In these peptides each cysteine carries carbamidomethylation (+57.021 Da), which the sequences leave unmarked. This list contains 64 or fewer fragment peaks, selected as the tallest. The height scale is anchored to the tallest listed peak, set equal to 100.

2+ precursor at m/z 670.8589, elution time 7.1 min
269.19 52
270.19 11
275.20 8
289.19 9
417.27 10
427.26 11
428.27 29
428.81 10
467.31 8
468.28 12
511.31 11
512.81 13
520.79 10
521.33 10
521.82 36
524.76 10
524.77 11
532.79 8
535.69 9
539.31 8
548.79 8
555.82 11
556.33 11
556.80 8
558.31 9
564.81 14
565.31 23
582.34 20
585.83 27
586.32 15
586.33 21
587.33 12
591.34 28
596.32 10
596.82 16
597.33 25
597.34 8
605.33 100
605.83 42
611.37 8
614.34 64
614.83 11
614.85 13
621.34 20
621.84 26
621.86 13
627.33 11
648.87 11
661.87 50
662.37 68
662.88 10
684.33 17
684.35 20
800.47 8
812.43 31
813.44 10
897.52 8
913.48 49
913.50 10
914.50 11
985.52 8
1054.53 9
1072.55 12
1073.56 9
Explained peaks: 269.19 y2, 427.26 y4, 684.35 y6, 812.43 y7, 913.48 y8, 521.33 y9(2+), 585.83 y10(2+), 621.34 y11(2+), 428.27 b4, 985.52 b9, 1072.55 b10, 605.33 b11(2+), 511.31 b5-H2O, 897.52 b8-NH3, 1054.53 b10-H2O, 661.87 parent-H2O(2+), 813.44 y7 isotope, 1073.56 b10 isotope
Ranking:
- VAEKTKEQASHL 99%
PTMs: none | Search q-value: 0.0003 | Protein match: Beta-synuclein (SNCB, Q16143) | Protein positions: 55-66 | Measured neutral mass: 1339.703 Da | Cleavage: one end was not made by the enzyme

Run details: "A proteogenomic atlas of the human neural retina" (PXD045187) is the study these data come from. The sample comes from Homo sapiens. Experimental condition: material: neural retina; clinical group: healthy (no visual impairment). Peptides were produced with chymotrypsin as the protease. Data acquired on timsTOF Pro 2. Fragments were measured at unit resolution, so match them within 0.5 m/z.